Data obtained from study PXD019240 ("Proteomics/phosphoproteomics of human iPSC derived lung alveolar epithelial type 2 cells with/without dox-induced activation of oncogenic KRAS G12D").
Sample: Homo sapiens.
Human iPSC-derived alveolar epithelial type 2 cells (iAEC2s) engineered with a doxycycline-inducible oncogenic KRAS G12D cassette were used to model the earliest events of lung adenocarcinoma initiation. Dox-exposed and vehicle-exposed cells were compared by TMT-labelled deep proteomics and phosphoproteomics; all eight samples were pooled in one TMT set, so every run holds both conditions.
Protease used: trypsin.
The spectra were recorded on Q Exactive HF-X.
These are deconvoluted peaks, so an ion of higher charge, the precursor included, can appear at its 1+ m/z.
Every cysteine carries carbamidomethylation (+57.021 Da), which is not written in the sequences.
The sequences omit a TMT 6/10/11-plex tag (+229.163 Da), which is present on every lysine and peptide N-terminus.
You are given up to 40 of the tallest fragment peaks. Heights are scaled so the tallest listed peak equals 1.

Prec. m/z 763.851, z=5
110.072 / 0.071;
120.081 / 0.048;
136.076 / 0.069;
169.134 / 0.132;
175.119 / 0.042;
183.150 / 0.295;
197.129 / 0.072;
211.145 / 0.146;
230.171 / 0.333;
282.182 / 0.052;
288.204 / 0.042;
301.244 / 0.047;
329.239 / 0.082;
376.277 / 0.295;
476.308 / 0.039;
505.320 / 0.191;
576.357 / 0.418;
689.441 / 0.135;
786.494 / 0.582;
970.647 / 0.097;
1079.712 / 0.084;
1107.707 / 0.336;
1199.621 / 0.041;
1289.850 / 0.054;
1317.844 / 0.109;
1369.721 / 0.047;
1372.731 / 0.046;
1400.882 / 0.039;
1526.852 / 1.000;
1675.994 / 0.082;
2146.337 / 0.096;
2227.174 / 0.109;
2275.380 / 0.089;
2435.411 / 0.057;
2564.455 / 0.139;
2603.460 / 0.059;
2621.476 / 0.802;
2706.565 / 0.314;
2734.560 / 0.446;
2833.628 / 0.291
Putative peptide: GNIVKHPLTQELKECEGIVPVPLAEK - almost certain
Elemental formula: C161[13C]16H296N38[15N]4O47S
Source protein: Small ribosomal subunit protein bS6m (MRPS6, P82932)
Fragment matches:
2621.48	b17
786.49	y5
2734.56	b18
576.36	y3
1107.71	b6
230.17	cleaved tag
2706.57	a18
183.15	internal PL-CO
376.28	y1
2833.63	b19
505.32	y2
211.15	internal PL
2564.46	b16
689.44	y4
169.13	internal VP-CO
1317.84	b8
970.65	b5
2146.34	b13
2275.38	b14
1079.71	a6
1675.99	b11
197.13	internal VP
110.07	immonium H
2603.46	b17-H2O
2435.41	b15
1289.85	a8
282.18	internal PLA
1400.88	b9-H2O